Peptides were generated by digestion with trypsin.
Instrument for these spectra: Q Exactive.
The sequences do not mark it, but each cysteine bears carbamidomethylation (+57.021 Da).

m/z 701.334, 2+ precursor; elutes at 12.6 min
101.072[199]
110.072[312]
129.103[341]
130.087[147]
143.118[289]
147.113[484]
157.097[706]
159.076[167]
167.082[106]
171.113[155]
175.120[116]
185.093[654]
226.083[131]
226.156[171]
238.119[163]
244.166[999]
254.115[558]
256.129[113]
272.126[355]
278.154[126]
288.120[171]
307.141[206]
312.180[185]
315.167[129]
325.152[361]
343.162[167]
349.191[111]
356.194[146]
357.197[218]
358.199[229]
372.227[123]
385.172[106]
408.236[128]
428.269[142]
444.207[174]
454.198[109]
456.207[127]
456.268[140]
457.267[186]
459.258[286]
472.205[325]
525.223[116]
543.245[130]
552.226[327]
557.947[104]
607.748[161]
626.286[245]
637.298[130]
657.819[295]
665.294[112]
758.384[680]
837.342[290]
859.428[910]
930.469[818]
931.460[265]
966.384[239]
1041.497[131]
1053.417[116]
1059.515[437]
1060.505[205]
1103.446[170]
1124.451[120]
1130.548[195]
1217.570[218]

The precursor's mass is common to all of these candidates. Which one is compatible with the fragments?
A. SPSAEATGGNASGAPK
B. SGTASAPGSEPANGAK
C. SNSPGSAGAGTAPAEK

Answer: A
b and y ions that find a matching peak: 16 for A, 2 for B and 2 for C.

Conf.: 0.99
Fragment ions: y1 147.113; y2 244.166; y4 372.227; y5 459.258; y9 758.384; y10 859.428; y11 930.469; y12 1059.515; y13 1130.548; y14 1217.570; y15(2+) 657.819; b2 185.093; b3 272.126; b4 343.162; b5 472.205; b6 543.245; y1-H2O 129.103; y1-NH3 130.087; y2-H2O 226.156; y12-H2O 1041.497; b2-H2O 167.082; b3-H2O 254.115; b4-H2O 325.152; b5-H2O 454.198; b6-H2O 525.223; b7-H2O 626.286; a2 157.097; a4 315.167; a5 444.207; SA internal 159.076; PSA-H2O internal 238.119; PSA internal 256.129; SAE internal 288.120; PSAE internal 385.172